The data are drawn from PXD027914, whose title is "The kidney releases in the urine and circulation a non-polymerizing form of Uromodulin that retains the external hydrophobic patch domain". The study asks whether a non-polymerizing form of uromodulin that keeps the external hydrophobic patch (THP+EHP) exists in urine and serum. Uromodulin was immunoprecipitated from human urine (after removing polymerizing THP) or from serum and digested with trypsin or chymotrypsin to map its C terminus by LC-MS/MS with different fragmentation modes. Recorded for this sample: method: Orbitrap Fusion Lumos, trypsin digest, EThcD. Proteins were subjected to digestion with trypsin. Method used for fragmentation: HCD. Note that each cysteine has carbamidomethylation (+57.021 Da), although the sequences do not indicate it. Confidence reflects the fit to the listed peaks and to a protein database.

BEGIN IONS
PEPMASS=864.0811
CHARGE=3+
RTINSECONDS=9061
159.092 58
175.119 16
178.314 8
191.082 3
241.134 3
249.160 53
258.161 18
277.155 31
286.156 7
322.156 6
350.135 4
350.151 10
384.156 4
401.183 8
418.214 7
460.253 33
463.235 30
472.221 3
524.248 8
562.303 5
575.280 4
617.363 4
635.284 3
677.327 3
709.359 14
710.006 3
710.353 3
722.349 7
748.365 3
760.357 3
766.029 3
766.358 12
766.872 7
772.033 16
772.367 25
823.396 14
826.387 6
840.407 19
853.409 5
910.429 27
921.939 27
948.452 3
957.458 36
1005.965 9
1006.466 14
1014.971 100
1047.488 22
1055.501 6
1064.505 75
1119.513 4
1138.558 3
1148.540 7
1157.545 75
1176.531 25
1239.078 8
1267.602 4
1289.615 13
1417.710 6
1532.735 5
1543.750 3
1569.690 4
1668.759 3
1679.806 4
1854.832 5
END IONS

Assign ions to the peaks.
175.119 -> y1 +R; 460.253 -> y4 +GLD; 575.280 -> y5 +D; 722.349 -> y6 +F; 823.396 -> y7 +T; 910.429 -> y8 +S; 1047.488 -> y9 +H; 524.248 -> y9++; 1176.531 -> y10 +E; 1289.615 -> y11 +I; 1417.710 -> y12 +K; 709.359 -> y12++; 1532.735 -> y13 +D; 766.872 -> y13++; 1679.806 -> y14 +F; 840.407 -> y14++; 921.939 -> y15++ +Y; 957.458 -> y16++ +A; 1014.971 -> y17++ +D; 1064.505 -> y18++ +V; 710.006 -> y18+++; 1157.545 -> y19++ +W; 772.033 -> y19+++; 1239.078 -> y20++ +Y; 826.387 -> y20+++; 277.155 -> b2 +LY; 463.235 -> b3 +W; 562.303 -> b4 +V; 677.327 -> b5 +D; 748.365 -> b6 +A; 1543.750 -> b12; 948.452 -> y16-H2O++; 1005.965 -> y17-H2O++; 1006.466 -> y17-NH3++; 1055.501 -> y18-H2O++; 1148.540 -> y19-H2O++; 249.160 -> a2; 258.161 -> int. WV-CO; 286.156 -> int. WV; 322.156 -> int. YW-CO; 350.135 -> int. DAY; 350.151 -> int. YW; 401.183 -> int. WVD; 472.221 -> int. WVDA; 159.092 -> immonium W; 772.367 -> y19+++ isotope

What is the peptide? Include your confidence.
LYWVDAYFDKIEHSTFDGLDR, probability 99%